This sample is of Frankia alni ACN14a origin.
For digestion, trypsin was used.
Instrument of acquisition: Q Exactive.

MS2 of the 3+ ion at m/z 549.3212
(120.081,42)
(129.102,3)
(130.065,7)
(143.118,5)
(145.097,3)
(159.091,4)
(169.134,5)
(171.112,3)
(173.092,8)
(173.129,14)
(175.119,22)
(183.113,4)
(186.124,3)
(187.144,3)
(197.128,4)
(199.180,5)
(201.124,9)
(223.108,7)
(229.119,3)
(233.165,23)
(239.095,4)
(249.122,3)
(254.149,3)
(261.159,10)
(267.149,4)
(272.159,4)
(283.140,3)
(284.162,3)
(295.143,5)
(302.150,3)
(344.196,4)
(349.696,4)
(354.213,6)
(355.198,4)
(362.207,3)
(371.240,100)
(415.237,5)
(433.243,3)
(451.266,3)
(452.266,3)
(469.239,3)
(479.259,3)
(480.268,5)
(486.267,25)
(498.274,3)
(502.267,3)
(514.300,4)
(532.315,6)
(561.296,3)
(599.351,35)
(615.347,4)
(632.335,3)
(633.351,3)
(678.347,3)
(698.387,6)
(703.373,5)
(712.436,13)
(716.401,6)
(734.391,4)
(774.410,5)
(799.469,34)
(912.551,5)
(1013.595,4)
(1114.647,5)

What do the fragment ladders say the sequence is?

For precursor m/z 549.3212 and charge 3+: neutral mass 1644.942 Da.

y ions read from the C-terminal end; the starting point is water plus a proton (19.018):
y1 175.119: +156.101 = R
y3 371.240: +196.121 = a gap (could be P + V, in either order)
y4 486.267: +115.027 = D
y5 599.351: +113.084 = L/I
y6 712.436: +113.085 = L/I
y7 799.469: +87.033 = S
y8 912.551: +113.082 = L/I
y9 1013.595: +101.044 = T
y10 1114.647: +101.052 = T
Subtract the last y ion from the whole peptide (MH+): 531.30 = residues left unassigned

Stepping through the b ions from the N-terminus, beginning from a proton (1.007):
b2 261.159: +260.152 = a gap (could be F + L/I, in either order)
b3 362.207: +101.048 = T
b4 433.243: +71.036 = A
b5 532.315: +99.072 = V

What the steps support is [260.152]TAVTTLSLLD[196.121]R; they leave the rest open. Read L as L or I.

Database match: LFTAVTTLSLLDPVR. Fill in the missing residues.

The gap of 260.152 is LF, calculated 260.152.
The gap of 196.121 is PV, calculated 196.121.
The peptide's calculated mass is 1644.945 Da.

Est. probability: 99%
Ion assignments: 120.081 (imm(F)), 143.118 (internal-AV-CO), 145.097 (internal-TA-CO), 169.134 (internal-PV-CO), 171.112 (internal-AV), 173.092 (internal-TA), 173.129 (internal-VT-CO), 175.119 (y1), 183.113 (internal-VT-H2O), 186.124 (y3++), 197.128 (internal-PV), 201.124 (internal-VT), 229.119 (internal-LD), 233.165 (a2), 249.122 (internal-FT), 254.149 (internal-TAV-H2O), 261.159 (b2), 272.159 (internal-TAV), 344.196 (b3-H2O), 354.213 (y3-NH3), 362.207 (b3), 371.240 (y3), 415.237 (b4-H2O), 433.243 (b4), 469.239 (y4-NH3), 486.267 (y4), 514.300 (b5-H2O), 532.315 (b5), 599.351 (y5), 615.347 (b6-H2O), 712.436 (y6), 716.401 (b7-H2O), 799.469 (y7), 912.551 (y8), 1013.595 (y9), 1114.647 (y10)
Probable second peptide in the scan: VSITDAALVAAASLADR (3+), giving 561.296 (y5), 632.335 (y6), 703.373 (y7), 774.410 (y8)